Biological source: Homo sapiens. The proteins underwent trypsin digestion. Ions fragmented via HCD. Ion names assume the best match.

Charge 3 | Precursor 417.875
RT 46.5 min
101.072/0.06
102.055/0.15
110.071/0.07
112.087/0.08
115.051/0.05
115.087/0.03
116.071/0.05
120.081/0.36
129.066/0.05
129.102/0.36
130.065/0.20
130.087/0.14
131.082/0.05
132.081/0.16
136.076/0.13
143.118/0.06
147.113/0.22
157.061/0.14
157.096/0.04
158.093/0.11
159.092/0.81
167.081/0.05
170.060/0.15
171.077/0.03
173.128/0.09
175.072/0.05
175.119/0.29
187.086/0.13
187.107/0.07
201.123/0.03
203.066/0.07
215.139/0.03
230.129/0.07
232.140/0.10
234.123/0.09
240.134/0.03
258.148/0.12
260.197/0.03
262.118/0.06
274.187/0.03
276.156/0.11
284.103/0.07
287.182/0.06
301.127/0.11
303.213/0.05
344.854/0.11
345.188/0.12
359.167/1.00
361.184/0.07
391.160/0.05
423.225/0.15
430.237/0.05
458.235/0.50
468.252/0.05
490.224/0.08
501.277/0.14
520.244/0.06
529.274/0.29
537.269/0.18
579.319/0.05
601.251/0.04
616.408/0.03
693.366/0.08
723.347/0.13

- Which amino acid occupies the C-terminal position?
  K, lysine.

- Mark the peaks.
  m/z 359.17: b3
m/z 159.09: immonium W
m/z 458.24: b4
m/z 129.10: y1-H2O
m/z 120.08: immonium F
m/z 529.27: b5
m/z 147.11: y1
m/z 537.27: y4
m/z 423.23: y3
m/z 102.06: immonium E
m/z 501.28: a5
m/z 130.09: y1-NH3
m/z 723.35: y5
m/z 258.15: y2-H2O
m/z 276.16: y2
m/z 301.13: internal-WN
m/z 234.12: internal-NF-CO
m/z 112.09: immonium R-NH3
m/z 203.07: internal-SD
m/z 262.12: internal-NF
m/z 520.24: y4-NH3
m/z 175.07: internal-SD-CO
m/z 391.16: internal-NFE

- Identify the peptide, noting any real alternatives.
    RSDVAWNFEK [99%]

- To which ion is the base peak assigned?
  m/z 359.167 = b3; the first 3 residues (RSD), charge 1+.

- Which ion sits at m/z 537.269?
  The ion observed at m/z 537.269 is y4. It represents the last 4 residues (NFEK), charge 1+.

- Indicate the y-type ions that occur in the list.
  y1, y2, y3, y4 and y5.

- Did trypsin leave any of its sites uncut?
  1, C-terminal to R1.